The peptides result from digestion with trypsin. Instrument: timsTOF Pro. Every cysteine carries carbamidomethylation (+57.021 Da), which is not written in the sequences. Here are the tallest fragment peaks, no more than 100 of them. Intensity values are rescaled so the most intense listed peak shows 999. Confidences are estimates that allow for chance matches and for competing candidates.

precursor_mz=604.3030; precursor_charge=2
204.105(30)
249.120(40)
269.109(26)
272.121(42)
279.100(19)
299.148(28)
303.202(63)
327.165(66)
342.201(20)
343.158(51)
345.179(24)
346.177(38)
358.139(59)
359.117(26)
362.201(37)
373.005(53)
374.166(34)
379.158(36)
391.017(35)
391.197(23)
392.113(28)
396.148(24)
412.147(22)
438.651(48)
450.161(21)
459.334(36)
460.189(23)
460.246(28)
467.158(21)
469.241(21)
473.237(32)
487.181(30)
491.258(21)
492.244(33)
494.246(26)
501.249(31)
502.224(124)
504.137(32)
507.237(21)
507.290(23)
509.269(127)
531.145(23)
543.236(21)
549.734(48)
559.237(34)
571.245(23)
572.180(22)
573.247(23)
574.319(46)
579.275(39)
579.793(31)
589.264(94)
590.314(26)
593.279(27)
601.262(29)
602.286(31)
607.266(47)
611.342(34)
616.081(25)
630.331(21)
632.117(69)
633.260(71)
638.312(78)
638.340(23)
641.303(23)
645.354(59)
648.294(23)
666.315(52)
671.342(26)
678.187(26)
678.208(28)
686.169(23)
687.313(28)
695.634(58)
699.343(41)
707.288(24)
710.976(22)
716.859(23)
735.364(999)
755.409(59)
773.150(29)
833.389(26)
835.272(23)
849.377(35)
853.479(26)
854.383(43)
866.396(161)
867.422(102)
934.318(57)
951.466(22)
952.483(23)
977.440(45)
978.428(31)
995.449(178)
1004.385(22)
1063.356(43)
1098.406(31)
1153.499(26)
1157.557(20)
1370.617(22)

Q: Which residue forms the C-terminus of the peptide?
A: Lysine (K).

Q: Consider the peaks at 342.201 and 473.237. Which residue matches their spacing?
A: The two peaks differ by 131.036; this matches methionine (M), residue mass 131.040.

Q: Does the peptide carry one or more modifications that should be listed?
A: None to report.

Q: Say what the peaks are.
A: 342.201 -> b3+; 345.179 -> y3-NH3+; 358.139 -> int. EMP; 362.201 -> y3+; 374.166 -> int. PEF; 473.237 -> b4+; 487.181 -> int. EMPE; 491.258 -> y4-H2O+; 492.244 -> y4-NH3+; 502.224 -> int. PEFQ; 509.269 -> y4+; 638.312 -> y5+; 671.342 -> a6+; 699.343 -> b6+; 735.364 -> y6+; 849.377 -> y7-NH3+; 866.396 -> y7+; 977.440 -> y8-H2O+; 978.428 -> y8-NH3+; 995.449 -> y8+

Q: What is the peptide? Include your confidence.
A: LVEMPEFQSK (confident)

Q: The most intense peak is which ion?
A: Identity of m/z 735.364: y6+ - the last 6 residues (PEFQSK), charge 1+.